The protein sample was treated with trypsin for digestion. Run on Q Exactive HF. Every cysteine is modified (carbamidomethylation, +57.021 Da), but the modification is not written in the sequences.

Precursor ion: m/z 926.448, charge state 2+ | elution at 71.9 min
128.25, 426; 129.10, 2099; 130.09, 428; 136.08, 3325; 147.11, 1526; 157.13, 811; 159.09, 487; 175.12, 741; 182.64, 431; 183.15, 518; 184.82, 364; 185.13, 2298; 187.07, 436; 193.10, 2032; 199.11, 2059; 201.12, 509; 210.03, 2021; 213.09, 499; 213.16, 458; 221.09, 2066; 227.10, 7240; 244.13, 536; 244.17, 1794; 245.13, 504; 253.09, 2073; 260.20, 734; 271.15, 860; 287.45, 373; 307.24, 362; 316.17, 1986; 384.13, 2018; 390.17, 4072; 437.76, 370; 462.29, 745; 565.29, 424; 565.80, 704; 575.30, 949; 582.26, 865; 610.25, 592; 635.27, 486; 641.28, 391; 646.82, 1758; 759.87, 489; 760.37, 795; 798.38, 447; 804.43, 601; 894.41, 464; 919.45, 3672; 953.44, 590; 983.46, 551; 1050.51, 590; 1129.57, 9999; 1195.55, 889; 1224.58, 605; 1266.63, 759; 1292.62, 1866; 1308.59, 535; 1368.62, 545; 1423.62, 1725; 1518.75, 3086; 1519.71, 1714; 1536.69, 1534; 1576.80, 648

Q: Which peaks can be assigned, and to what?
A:
m/z 129.10: y1-H2O
m/z 130.09: y1-NH3
m/z 147.11: y1
m/z 157.13: a2
m/z 185.13: b2
m/z 260.20: y2
m/z 316.17: b3
m/z 462.29: y4
m/z 759.87: y13-H2O++
m/z 760.37: y13-H2O++ M+1
m/z 804.43: y7
m/z 1050.51: y9
m/z 1308.59: y11
m/z 1423.62: y12
m/z 1519.71: y13-NH3
m/z 1536.69: y13

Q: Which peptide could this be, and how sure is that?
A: ALMLDEEMDENVTTIK
Est. probability: 90%

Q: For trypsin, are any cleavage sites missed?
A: Count: 0.

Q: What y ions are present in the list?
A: y1, y2, y4, y7, y9, y11, y12 and y13.